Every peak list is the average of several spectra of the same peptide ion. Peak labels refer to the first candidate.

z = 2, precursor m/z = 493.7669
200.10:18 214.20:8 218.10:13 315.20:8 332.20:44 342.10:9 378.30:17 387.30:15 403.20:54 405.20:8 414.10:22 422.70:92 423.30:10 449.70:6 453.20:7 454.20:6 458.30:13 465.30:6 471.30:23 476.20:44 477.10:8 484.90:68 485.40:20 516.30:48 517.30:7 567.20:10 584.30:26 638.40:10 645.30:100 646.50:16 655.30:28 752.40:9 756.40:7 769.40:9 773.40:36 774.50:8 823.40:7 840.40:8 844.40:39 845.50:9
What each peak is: 218.10 y2 +AK, 332.20 y3 +N, 403.20 y4 +A, 516.30 y5 +L, 645.30 y6 +E, 773.40 y7 +Q, 387.30 y7 2+, 844.40 y8 +A, 422.70 y8 2+, 458.30 y9 2+ +A, 214.20 b3 +AAA, 342.10 b4 +Q, 471.30 b5 +E, 584.30 b6 +L, 655.30 b7 +A, 769.40 b8 +N, 840.40 b9 +A, 200.10 y2-H2O, 315.20 y3-NH3, 756.40 y7-NH3, 378.30 y7-H2O 2+, 453.20 b5-H2O, 567.20 b6-NH3, 752.40 b8-NH3, 823.40 b9-NH3, 484.90 precursor-H2O 2+, 517.30 y5 isotope, 774.50 y7 isotope, 845.50 y8 isotope
Rank 1: AAAQELANAK
How sure: 99%
Chemical formula: C41H71N13O15; Calculated mass: 985.5193 Da; Cleavages seen: 9 of 9; Protein match: Cytochrome c oxidase subunit 4, mitochondrial (cox4, P79010); Protein's organism: Schizosaccharomyces pombe

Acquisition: In terms of species, the sample is from Schizosaccharomyces pombe. Fragmentation technique: CID. Expect fragment mass errors of up to 0.5 m/z.